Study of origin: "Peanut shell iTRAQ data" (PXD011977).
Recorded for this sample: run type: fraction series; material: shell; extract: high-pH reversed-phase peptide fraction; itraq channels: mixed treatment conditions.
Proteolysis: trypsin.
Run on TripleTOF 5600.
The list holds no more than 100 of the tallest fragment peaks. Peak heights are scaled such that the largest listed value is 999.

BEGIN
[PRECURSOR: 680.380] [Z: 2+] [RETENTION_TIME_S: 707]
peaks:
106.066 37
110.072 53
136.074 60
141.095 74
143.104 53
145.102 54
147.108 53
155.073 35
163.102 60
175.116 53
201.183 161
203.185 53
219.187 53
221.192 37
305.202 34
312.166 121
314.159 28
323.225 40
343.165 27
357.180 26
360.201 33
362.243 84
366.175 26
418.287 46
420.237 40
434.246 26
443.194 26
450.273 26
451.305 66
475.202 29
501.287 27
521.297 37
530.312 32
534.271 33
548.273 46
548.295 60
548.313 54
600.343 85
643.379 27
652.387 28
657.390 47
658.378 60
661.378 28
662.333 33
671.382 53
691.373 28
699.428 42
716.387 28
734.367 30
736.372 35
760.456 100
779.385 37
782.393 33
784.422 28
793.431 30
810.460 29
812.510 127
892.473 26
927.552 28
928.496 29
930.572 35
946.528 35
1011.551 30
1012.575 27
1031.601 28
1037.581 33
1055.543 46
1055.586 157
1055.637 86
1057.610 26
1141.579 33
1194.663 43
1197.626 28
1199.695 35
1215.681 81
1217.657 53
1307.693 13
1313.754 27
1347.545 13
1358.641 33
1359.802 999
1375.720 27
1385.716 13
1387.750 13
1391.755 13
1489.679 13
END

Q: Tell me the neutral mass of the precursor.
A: 1358.745 Da. Working: subtract the proton mass 1.00728 from the m/z, then multiply by 2.

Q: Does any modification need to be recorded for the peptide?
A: Yes. What should be reported: an iTRAQ 8-plex tag on the N-terminus.

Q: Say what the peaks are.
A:
y1	175.116
y5	501.287
y6	600.343
y7	699.428
y8	812.510
y9	927.552
b1	362.243
b3	548.295
b4	661.378
b5	760.456
b7	930.572
b8	1031.601
y3-NH3	312.166
b3-H2O	530.312
b4-H2O	643.379
prec-H2O(2+)	671.382
prec	1359.802

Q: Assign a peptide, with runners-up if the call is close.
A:
#1 [iTRAQ8plex]-GADIVVATPGR, probability 0.99

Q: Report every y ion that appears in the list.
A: y1, y5, y6, y7, y8 and y9.

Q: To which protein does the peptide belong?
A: RNA helicase (Ahy_A01g000500, A0A445EKL2), residues 619 to 629 (shared; other genes: 3).

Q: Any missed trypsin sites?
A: None present.